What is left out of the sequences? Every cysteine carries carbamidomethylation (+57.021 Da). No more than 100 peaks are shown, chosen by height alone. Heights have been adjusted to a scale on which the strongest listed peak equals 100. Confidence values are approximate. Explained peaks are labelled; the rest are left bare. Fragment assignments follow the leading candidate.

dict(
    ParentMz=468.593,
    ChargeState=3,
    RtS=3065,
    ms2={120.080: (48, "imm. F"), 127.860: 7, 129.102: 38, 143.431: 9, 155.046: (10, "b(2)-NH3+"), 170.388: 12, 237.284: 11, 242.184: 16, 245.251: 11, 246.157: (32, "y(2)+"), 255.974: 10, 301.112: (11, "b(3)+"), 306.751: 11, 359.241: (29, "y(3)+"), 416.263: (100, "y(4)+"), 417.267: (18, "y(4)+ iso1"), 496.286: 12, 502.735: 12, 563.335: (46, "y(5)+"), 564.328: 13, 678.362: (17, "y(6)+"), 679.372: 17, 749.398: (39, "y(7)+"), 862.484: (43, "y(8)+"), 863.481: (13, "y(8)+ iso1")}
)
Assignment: NGELKLADFGLAR, 99%
Formula: C62H102N18O19; Calculated monoisotopic mass: 1402.7569 Da; Source protein: Cyclin-dependent kinase 5 (CDK5, Q00535); Organism: Homo sapiens; Precursor neutral mass: 1402.757 Da

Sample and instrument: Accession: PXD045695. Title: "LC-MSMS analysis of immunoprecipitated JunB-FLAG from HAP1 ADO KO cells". This one is from Homo sapiens. Sample details: strain: HAP1; material: cells; genotype: ADO knockout, transfected with JUNB-FLAG plasmid; health: chronic myelogenous leukemia derived cell line; treatment: non-targeting control siRNA; dose: 25 nM siRNA; medium: IMDM; extract: JUNB-FLAG immunoprecipitation (Flag-Trap), Arg-C digest. MS/MS on Orbitrap Eclipse, fragmentation by HCD.